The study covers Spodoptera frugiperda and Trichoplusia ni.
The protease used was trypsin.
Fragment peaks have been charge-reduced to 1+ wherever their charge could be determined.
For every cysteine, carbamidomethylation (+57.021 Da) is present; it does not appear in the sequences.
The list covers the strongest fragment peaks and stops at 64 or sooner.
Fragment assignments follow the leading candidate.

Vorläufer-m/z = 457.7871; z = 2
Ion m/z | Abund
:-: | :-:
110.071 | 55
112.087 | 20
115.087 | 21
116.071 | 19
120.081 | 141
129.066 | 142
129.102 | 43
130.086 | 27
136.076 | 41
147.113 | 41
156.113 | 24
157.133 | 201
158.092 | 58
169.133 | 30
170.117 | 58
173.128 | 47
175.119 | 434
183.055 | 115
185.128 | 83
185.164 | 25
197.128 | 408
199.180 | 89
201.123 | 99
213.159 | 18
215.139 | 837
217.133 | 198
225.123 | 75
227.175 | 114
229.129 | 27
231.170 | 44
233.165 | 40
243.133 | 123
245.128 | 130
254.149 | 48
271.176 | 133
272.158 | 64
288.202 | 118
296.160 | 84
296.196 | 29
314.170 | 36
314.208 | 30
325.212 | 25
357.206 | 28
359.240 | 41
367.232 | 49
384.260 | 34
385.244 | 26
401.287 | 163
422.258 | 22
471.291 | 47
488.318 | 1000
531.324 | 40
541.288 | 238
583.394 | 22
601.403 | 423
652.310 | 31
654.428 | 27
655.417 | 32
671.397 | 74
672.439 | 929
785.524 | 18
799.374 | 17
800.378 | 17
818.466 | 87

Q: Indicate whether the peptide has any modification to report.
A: Modifications to report: none.

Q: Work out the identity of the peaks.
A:
y_1 175.119
y_2 288.202
y_3 401.287
y_4 488.318
y_5 601.403
y_6 672.439
y_7 785.524
b_2 243.133
b_3 314.170
y_1-NH3 158.092
y_2-NH3 271.176
y_3-NH3 384.260
y_4-NH3 471.291
y_5-H2O 583.394
y_6-H2O 654.428
y_6-NH3 655.417
b_2-H2O 225.123
b_3-H2O 296.160
a_2 215.139
internal IA-CO 157.133
internal LS-CO 173.128
internal IA 185.128
internal LL-CO 199.180
internal LS 201.123
internal LL 227.175
internal ALS-H2O 254.149
internal ALS 272.158
internal LSL-H2O 296.196
internal LSL 314.208
internal IALS 385.244
imm R-NH3 112.087

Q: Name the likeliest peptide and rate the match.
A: EIALSLLR
Certainty: 99%